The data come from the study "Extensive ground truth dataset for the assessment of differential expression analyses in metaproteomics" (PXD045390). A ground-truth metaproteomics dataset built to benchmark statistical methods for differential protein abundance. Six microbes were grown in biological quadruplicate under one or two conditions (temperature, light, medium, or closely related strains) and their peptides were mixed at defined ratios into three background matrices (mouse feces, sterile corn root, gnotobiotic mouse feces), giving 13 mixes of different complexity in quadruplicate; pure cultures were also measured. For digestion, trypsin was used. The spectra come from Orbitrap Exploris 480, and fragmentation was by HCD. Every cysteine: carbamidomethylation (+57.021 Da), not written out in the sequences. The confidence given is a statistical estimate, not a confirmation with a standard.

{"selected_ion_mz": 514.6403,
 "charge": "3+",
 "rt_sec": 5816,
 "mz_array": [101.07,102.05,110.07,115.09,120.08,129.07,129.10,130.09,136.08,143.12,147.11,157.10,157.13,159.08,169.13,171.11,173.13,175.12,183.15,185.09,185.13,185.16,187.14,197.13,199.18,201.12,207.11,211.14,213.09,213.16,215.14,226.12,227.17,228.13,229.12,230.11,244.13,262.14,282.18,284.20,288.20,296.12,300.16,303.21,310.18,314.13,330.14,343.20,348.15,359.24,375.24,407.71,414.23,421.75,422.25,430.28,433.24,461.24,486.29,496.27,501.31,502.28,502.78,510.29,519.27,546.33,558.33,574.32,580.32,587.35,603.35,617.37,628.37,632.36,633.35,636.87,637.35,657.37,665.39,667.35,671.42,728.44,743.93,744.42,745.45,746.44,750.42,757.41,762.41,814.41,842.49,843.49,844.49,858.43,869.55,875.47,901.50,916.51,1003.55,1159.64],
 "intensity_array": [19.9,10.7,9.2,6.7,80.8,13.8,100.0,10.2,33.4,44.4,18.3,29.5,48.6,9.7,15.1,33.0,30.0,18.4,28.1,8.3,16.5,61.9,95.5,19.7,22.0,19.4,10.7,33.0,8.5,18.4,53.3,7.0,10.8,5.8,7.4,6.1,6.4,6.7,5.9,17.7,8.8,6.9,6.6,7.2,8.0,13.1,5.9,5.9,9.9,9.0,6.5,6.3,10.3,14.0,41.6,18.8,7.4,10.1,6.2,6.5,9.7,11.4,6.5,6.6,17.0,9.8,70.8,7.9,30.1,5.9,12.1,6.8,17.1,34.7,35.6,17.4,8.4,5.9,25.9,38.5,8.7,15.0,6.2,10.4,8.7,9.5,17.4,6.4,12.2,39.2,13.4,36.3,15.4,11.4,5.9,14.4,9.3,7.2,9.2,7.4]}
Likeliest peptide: AVLITGASTGIGAALAR 0.90
Mods: none; Mass error: +3.5 ppm; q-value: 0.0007
Fragment ions:
- a2, 143.12
- b2, 171.11
- y1, 175.12
- b3, 284.20
- y3, 359.24
- y4, 430.28
- y5, 501.31
- y6, 558.33
- y7, 671.42
- y8, 728.44
- y10, 916.51
Looks chimeric with: AIPLLAICR (2+), giving b2 185.13, b3 282.18, y4 519.27, y5 632.36, y7 842.49